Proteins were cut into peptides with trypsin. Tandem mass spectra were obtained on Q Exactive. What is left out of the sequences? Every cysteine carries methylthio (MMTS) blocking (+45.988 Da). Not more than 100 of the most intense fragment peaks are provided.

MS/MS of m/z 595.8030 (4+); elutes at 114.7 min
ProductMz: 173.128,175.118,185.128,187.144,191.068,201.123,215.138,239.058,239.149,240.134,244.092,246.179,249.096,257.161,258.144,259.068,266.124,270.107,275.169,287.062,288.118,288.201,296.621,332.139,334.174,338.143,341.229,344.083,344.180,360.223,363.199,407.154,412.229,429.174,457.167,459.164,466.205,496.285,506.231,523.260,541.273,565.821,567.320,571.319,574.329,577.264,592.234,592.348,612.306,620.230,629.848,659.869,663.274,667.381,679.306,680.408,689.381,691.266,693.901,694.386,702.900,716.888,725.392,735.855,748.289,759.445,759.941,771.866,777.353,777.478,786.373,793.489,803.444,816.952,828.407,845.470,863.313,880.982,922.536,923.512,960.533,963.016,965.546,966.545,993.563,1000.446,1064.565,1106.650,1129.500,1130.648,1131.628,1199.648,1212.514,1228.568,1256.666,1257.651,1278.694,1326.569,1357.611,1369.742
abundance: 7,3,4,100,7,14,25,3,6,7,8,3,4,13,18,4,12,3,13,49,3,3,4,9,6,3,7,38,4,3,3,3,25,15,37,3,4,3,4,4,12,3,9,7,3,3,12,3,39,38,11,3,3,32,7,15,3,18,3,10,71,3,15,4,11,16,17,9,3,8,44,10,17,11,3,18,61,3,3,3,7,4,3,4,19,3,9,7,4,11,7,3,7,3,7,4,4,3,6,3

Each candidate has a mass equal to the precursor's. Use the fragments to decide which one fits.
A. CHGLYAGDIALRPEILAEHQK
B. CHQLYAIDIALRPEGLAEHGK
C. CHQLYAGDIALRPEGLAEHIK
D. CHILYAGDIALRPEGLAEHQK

A, which is CHGLYAGDIALRPEILAEHQK.

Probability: 0.99
Ions assigned: 185.128: internal IA, 244.092: internal AGD, 257.161: y(2)-H2O, 258.144: y(2)-NH3, 259.068: a(2), 266.124: internal HQ, 275.169: y(2), 287.062: b(2), 334.174: internal GLY, 338.143: internal AEH, 341.229: internal ALR, 344.083: b(3), 363.199: y(6)^2+, 407.154: internal YAGD, 412.229: y(3), 429.174: a(4), 457.167: b(4), 466.205: internal AEHQ, 496.285: internal LRPE, 523.260: y(4)-H2O, 541.273: y(4), 592.234: a(5), 612.306: y(5), 620.230: b(5), 663.274: a(6), 667.381: y(11)^2+, 691.266: b(6), 693.901: y(12)-H2O^2+, 694.386: y(12)-NH3^2+, 702.900: y(12)^2+, 725.392: y(6), 748.289: b(7), 759.445: y(13)^2+, 759.941: y(13)^2+ isotope, 771.866: b(14)^2+, 816.952: y(14)^2+, 828.407: b(15)^2+, 845.470: y(15)^2+, 863.313: b(8), 880.982: y(16)^2+, 1064.565: y(9)